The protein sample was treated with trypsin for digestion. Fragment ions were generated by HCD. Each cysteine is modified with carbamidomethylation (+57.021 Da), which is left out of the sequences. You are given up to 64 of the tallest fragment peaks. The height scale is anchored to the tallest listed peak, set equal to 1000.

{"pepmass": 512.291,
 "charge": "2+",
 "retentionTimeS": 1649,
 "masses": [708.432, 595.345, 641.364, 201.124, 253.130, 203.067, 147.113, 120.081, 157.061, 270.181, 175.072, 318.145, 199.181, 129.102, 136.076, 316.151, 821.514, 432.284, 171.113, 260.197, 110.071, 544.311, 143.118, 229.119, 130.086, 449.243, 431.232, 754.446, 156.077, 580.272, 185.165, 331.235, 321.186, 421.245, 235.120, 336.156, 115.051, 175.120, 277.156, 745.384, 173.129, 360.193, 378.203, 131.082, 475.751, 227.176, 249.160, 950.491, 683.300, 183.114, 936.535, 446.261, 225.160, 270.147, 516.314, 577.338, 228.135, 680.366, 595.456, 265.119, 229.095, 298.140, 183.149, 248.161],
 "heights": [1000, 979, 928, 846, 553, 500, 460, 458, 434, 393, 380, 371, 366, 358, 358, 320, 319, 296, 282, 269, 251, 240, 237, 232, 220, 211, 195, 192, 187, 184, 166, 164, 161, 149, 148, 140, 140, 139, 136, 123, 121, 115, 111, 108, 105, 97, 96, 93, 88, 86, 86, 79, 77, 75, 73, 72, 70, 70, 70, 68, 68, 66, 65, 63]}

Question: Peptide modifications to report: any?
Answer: No modifications to list.

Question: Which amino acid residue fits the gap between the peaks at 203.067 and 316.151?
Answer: Delta = 113.084; match: leucine or isoleucine (L/I) (residue mass 113.084).

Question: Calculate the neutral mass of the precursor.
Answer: The neutral mass is 1022.567 Da, from (m/z − 1.00728) × 2.

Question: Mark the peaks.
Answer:
ion	m/z
y(1)	147.113
y(2)	260.197
y(3)	331.235
y(4)	432.284
y(5)	595.345
y(6)	708.432
y(7)	821.514
y(8)	936.535
b(2)	203.067
b(3)	316.151
y(1)-H2O	129.102
y(1)-NH3	130.086
y(5)-H2O	577.338
b(3)-H2O	298.140
a(2)	175.072
int(YTA-H2O)	318.145
int(YTA)	336.156
int(IYT-H2O)	360.193
int(IYT)	378.203
int(IYTA)	449.243
Y immonium	136.076

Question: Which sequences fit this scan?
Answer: SDIIYTAIK
Estimated probability: 99%

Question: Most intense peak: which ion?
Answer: The peak at m/z 708.432 is y(6): the last 6 residues (IYTAIK), charge 1+.